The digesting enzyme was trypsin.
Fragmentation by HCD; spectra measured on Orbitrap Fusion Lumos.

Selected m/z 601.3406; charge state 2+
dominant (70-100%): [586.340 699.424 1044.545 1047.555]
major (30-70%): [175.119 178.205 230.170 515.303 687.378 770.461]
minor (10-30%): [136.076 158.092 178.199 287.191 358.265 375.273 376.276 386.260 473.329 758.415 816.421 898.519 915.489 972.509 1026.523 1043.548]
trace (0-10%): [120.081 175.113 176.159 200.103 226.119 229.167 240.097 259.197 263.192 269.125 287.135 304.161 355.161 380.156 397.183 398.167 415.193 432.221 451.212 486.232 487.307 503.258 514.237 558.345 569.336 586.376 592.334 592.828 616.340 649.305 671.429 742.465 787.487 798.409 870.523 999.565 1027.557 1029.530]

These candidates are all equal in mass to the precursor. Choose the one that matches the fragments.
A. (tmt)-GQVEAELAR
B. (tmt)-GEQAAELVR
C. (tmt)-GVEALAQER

(tmt)-GVEALAQER, listed as C.

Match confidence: high, 99%
Labelled peaks: y1 = 175.119, y2 = 304.161, y3 = 432.221, y4 = 503.258, y5 = 616.340, y6 = 687.378, y7 = 816.421, y8 = 915.489, b1 = 287.191, b2 = 386.260, b3 = 515.303, b4 = 586.340, b5 = 699.424, b6 = 770.461, b7 = 898.519, b8 = 1027.557, y1-17 = 158.092, y2-17 = 287.135, y3-17 = 415.193, y4-17 = 486.232, y7-18 = 798.409, a1 = 259.197, a2 = 358.265, a3 = 487.307, a4 = 558.345, a5 = 671.429, a6 = 742.465, a7 = 870.523, a8 = 999.565, parent-18^2 = 592.334, parent-17^2 = 592.828, internal AQ = 200.103, whole tag = 230.170